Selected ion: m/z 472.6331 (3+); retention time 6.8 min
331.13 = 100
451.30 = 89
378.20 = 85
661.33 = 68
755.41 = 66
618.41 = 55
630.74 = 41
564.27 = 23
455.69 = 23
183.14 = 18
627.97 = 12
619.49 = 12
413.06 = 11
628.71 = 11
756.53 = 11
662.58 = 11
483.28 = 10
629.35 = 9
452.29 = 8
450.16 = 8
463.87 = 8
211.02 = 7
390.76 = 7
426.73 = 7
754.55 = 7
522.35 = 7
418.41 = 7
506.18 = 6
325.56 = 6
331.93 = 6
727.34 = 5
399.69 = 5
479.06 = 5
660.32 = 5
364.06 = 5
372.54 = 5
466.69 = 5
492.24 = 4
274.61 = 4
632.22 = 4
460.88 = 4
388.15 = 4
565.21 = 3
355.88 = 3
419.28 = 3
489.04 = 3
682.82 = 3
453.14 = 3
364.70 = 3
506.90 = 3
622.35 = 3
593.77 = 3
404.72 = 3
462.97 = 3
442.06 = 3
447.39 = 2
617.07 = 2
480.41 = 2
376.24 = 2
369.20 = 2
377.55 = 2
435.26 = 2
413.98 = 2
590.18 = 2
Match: (+304.21)-LAEHPIK(+304.21)
Probability: 99%
Precursor error: +1.2 ppm
Share of listed intensity explained: 62%
Bonds covered: 4 of 6
Source protein: NAD-dependent protein deacetylase HST2 (HST2, P53686)
Residues: 159-165
Protein's organism: Saccharomyces cerevisiae
Precursor neutral mass: 1414.877 Da
Order taken from the database: L1-E3
Marked peaks:
331.13 = 100 (y3++)
451.30 = 89 (y1+)
378.20 = 85 (b4++)
661.33 = 68 (y3+)
755.41 = 66 (b4+)
618.41 = 55 (b3+)
630.74 = 41 (unassigned)
564.27 = 23 (y2+)
455.69 = 23 (unassigned)
183.14 = 18 (unassigned)
627.97 = 12 (unassigned)
619.49 = 12 (b3+ M+1)
413.06 = 11 (unassigned)
628.71 = 11 (unassigned)
756.53 = 11 (b4+ M+1)
662.58 = 11 (unassigned)
483.28 = 10 (b6++)
629.35 = 9 (unassigned)
452.29 = 8 (y1+ M+1)
450.16 = 8 (unassigned)
463.87 = 8 (unassigned)
211.02 = 7 (unassigned)
390.76 = 7 (unassigned)
426.73 = 7 (unassigned)
754.55 = 7 (unassigned)
522.35 = 7 (unassigned)
418.41 = 7 (unassigned)
506.18 = 6 (unassigned)
325.56 = 6 (unassigned)
331.93 = 6 (unassigned)
727.34 = 5 (unassigned)
399.69 = 5 (unassigned)
479.06 = 5 (unassigned)
660.32 = 5 (unassigned)
364.06 = 5 (unassigned)
372.54 = 5 (unassigned)
466.69 = 5 (unassigned)
492.24 = 4 (unassigned)
274.61 = 4 (unassigned)
632.22 = 4 (unassigned)
460.88 = 4 (unassigned)
388.15 = 4 (unassigned)
565.21 = 3 (y2+ M+1)
355.88 = 3 (unassigned)
419.28 = 3 (unassigned)
489.04 = 3 (unassigned)
682.82 = 3 (unassigned)
453.14 = 3 (unassigned)
364.70 = 3 (unassigned)
506.90 = 3 (unassigned)
622.35 = 3 (unassigned)
593.77 = 3 (unassigned)
404.72 = 3 (unassigned)
462.97 = 3 (unassigned)
442.06 = 3 (unassigned)
447.39 = 2 (unassigned)
617.07 = 2 (unassigned)
480.41 = 2 (unassigned)
376.24 = 2 (unassigned)
369.20 = 2 (unassigned)
377.55 = 2 (unassigned)
435.26 = 2 (unassigned)
413.98 = 2 (unassigned)
590.18 = 2 (unassigned)

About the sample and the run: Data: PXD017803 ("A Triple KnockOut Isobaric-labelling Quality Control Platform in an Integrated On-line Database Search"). Source species: Saccharomyces cerevisiae. The proteins underwent trypsin digestion. Fragmentation was done with CID. Low-resolution MS/MS; allow 0.5 m/z on fragment masses.